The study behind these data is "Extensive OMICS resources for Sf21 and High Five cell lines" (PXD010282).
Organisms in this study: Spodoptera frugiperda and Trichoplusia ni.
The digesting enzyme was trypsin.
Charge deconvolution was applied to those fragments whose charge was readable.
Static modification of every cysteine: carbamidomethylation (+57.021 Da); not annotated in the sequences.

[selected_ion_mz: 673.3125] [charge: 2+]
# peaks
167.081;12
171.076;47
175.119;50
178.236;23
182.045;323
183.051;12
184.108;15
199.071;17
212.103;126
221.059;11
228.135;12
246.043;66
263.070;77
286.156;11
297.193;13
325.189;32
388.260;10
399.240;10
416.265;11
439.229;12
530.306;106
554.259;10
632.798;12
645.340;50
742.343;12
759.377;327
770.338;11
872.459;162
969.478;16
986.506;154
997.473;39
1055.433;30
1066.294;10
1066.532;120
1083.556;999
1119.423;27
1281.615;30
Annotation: {"175.119": "y1 +R", "416.265": "y3 +QI", "530.306": "y4 +N", "759.377": "y6 +ND", "872.459": "y7 +I", "986.506": "y8 +N", "1083.556": "y9 +P", "263.070": "b2 +DM(ox)", "399.240": "y3-NH3", "742.343": "y6-NH3", "969.478": "y8-NH3", "1066.532": "y9-NH3", "199.071": "b2-CH4SO", "184.108": "internal PN-CO", "212.103": "internal PN", "228.135": "internal NI", "325.189": "internal PNI", "439.229": "internal PNIN", "554.259": "internal PNIND"}
Candidates, best first: {"DM(ox)PNINDNQIR": 0.99}
Modifications: oxidation on M2
Chemical formula: C53H88N18O21S
Mass error: +0.9 ppm
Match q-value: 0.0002
Precursor neutral mass: 1344.610 Da
Order not shown by the fragments: D1-M2, N6-D7, Q9-I10